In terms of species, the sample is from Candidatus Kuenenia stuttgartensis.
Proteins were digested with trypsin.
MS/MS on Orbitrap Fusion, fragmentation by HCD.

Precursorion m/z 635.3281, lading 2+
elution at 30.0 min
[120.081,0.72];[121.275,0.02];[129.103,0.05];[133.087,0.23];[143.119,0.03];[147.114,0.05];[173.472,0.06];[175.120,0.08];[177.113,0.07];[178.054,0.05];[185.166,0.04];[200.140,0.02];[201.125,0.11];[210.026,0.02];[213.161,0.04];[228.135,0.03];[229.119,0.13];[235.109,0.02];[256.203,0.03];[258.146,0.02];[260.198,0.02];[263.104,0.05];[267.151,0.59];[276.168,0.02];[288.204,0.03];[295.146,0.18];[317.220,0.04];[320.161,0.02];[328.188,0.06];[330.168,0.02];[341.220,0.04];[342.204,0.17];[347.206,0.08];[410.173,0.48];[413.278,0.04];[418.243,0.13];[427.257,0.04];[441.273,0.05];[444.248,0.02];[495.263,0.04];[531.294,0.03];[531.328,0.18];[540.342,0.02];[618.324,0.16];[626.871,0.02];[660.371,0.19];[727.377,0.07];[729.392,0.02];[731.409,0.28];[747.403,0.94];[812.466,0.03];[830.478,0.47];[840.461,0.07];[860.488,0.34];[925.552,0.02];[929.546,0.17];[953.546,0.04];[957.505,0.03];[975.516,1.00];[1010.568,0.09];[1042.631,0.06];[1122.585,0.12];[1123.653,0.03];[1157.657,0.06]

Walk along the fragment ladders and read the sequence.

For precursor m/z 635.3281 and charge 2+: neutral mass 1268.642 Da.

In the y series, reading runs from the C-terminus and begins at water plus a proton (19.018):
y1 175.120: +156.102 = R
y2 276.168: +101.048 = T
y3 347.206: +71.038 = A
y4 418.243: +71.037 = A
y5 531.328: +113.085 = L/I
y6 660.371: +129.043 = E
y7 747.403: +87.032 = S
y8 860.488: +113.085 = L/I
y9 975.516: +115.028 = D
y10 1122.585: +147.069 = F
Between the last y ion and the whole peptide (MH+): 147.06 = F

Here is the b series, read from the N-terminus and starting from a proton (1.007):
b2 295.146: +294.139 = maybe F + F
b3 410.173: +115.027 = D

Record: peptide FFDISELAATR, matched; mass 1268.640 Da, calculated. Telling L from I takes more than these masses.

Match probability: 99%
Fragment matches:
120.081,F immonium
175.120,y1
201.125,internal-IS
235.109,internal-FD-CO
263.104,internal-FD
267.151,a2
276.168,y2
295.146,b2
330.168,internal-ISE
347.206,y3
410.173,b3
418.243,y4
531.328,y5
660.371,y6
729.392,y7-H2O
747.403,y7
860.488,y8
957.505,y9-H2O
975.516,y9
1122.585,y10
Probably mixed in: IDLVVLSNELR (2+, m/z 635.87): b2 229.119, y2 288.204, b3 342.204, b4 441.273, y4 531.294, b5 540.342, y5 618.324, y6 731.409, y7 830.478, y8 929.546, y9 1042.631, y10 1157.657